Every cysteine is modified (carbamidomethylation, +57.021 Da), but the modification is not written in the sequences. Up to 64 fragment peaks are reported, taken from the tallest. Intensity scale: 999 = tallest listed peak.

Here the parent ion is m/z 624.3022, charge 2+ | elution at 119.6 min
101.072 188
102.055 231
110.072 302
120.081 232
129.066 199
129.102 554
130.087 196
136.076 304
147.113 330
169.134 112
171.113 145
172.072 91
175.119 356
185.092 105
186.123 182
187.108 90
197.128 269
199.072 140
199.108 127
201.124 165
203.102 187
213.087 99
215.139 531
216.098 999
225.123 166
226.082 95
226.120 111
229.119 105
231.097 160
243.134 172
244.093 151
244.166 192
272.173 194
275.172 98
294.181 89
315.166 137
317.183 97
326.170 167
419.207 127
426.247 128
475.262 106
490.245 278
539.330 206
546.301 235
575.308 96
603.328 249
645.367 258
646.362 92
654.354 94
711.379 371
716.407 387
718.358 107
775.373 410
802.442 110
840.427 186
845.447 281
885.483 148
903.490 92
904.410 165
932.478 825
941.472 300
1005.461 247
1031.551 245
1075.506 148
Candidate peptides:
1. ELTEGDIAM[+15.9949]PR	0.99
Modifications: oxidation on M9; Molecular formula: C51H86N14O20S; Precursor mass error: +2.8 ppm; Backbone bonds with an ion: 9 of 10; Protein's organism: Danio rerio; Observed mass: 1246.590 Da
Fragment annotation: a1 (102.055) | y1 (175.119) | a2 (215.139) | b2-H2O (225.123) | b2 (243.134) | y2 (272.173) | b3-H2O (326.170) | y3 (419.207) | y4-CH4SO (426.247) | y4 (490.245) | y5-CH4SO (539.330) | y5 (603.328) | y6-CH4SO (654.354) | y7-CH4SO (711.379) | y6 (718.358) | y7 (775.373) | y8-CH4SO (840.427) | y8 (904.410) | y9-CH4SO (941.472) | y9 (1005.461)
Probable co-eluting peptide: TNVSEAVANSVR, charge 2, m/z 623.83; its peaks: b2 (216.098) | b3 (315.166) | y4 (475.262) | y5 (546.301) | y6 (645.367) | y7 (716.407) | y8 (845.447) | y9 (932.478) | y10 (1031.551)

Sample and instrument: Origin (species): Danio rerio. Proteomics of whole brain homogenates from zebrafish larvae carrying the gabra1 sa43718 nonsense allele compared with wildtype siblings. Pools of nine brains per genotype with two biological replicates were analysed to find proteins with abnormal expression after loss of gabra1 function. Sample conditions: material: whole brain homogenate. Cleaved with trypsin. Instrument of acquisition: Q Exactive.